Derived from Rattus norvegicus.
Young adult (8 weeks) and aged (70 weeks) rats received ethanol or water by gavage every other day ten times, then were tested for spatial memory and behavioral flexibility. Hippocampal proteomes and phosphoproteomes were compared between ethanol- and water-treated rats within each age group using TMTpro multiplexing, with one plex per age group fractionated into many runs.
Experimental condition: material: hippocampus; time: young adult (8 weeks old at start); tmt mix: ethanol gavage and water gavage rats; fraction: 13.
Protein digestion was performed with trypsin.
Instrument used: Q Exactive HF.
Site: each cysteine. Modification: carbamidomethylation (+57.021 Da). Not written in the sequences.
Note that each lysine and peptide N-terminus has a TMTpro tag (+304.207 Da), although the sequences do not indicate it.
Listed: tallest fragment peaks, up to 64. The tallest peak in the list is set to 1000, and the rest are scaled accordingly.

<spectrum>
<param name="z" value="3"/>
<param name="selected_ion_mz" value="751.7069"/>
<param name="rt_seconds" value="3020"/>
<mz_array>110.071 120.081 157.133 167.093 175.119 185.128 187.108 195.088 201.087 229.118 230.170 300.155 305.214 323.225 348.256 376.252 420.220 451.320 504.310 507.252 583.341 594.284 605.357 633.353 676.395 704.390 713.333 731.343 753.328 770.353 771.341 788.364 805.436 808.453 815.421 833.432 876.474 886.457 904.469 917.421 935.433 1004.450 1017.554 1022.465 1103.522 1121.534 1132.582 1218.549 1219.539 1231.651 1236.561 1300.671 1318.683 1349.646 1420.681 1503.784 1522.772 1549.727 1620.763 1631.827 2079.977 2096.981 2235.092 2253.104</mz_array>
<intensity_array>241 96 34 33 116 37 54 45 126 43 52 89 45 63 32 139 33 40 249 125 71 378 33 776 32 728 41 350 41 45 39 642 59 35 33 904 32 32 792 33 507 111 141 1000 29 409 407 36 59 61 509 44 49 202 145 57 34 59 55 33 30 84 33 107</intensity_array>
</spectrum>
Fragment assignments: H immonium = 110.07, F immonium = 120.08, internal AL-CO = 157.13, internal GH-CO = 167.09, y1 = 175.12, internal AL = 185.13, internal VS = 187.11, internal GH = 195.09, internal EA = 201.09, internal LD = 229.12, internal ALD = 300.16, intact tag = 305.21, a1 = 348.26, b1 = 376.25, y4 = 420.22, b2 = 504.31, y5 = 507.25, y6 = 594.28, a3 = 605.36, b3 = 633.35, a4 = 676.40, b4 = 704.39, y7-H2O = 713.33, y7 = 731.34, y8-H2O = 770.35, y8-NH3 = 771.34, y8 = 788.36, a5 = 805.44, b5-H2O = 815.42, b5 = 833.43, a6 = 876.47, b6-H2O = 886.46, b6 = 904.47, y9-H2O = 917.42, y9 = 935.43, y10-H2O = 1004.45, b7 = 1017.55, y10 = 1022.47, y11-H2O = 1103.52, y11 = 1121.53, b8 = 1132.58, y12-H2O = 1218.55, y12-NH3 = 1219.54, b9 = 1231.65, y12 = 1236.56, b10-H2O = 1300.67, b10 = 1318.68, y13 = 1349.65, y14 = 1420.68, b12 = 1522.77, y15 = 1549.73, y16 = 1620.76, precursor = 2253.10
Candidate: AQEAEALDVSFGHSSSSAR (99%)
Theoretical neutral mass: 2252.0994 Da; Intensity explained: 95%; Source protein: Protein piccolo (Pclo, Q9JKS6); Organism: Rattus norvegicus; Precursor neutral mass: 2252.099 Da; Order not shown by the fragments: S16-A18